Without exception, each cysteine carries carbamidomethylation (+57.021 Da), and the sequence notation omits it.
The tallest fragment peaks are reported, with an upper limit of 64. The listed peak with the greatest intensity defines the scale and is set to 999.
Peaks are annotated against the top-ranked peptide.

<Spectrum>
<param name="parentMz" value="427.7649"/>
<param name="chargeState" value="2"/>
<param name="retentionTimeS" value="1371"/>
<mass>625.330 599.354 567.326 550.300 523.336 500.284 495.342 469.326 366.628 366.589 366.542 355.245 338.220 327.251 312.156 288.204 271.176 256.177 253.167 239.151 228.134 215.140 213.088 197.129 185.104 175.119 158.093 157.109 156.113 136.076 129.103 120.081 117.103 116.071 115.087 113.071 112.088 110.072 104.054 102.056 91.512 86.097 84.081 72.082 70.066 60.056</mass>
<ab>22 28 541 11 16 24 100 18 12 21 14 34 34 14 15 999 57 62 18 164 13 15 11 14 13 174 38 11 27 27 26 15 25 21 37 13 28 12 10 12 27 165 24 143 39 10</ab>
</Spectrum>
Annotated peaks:
- 175.119: y1 +R
- 288.204: y2 +I
- 500.284: y4 +PD
- 599.354: y5 +V
- 256.177: b2 +VR
- 355.245: b3 +V
- 567.326: b5 +PD
- 157.109: y1-H2O
- 158.093: y1-NH3
- 271.176: y2-NH3
- 239.151: b2-NH3
- 338.220: b3-NH3
- 550.300: b5-NH3
- 327.251: a3
- 197.129: internal-VP
- 213.088: internal-PD
- 312.156: internal-VPD
- 70.066: immonium P
- 72.082: immonium V
- 86.097: immonium L/I
- 112.088: immonium R-NH3
Top candidate: VRVPDIR
Probability correct: 95%
Alternatives: none close
Calculated monoisotopic mass: 853.5134 Da; Explained intensity: 83%; Bonds covered: 4 of 6; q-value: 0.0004

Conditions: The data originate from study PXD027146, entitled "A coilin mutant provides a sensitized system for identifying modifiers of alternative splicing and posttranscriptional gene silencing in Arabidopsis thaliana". In terms of species, the sample is from Arabidopsis thaliana. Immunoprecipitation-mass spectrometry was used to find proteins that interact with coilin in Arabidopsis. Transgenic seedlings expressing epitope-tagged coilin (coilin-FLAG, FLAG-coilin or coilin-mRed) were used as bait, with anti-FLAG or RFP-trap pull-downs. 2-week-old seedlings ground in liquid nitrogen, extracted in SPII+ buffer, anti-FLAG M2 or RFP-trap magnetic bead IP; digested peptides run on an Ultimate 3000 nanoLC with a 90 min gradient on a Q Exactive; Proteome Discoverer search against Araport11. Experimental condition: strain: Col-0; material: seedlings; time: 2 weeks old. Digestion was done with trypsin. These are HCD spectra acquired on Q Exactive.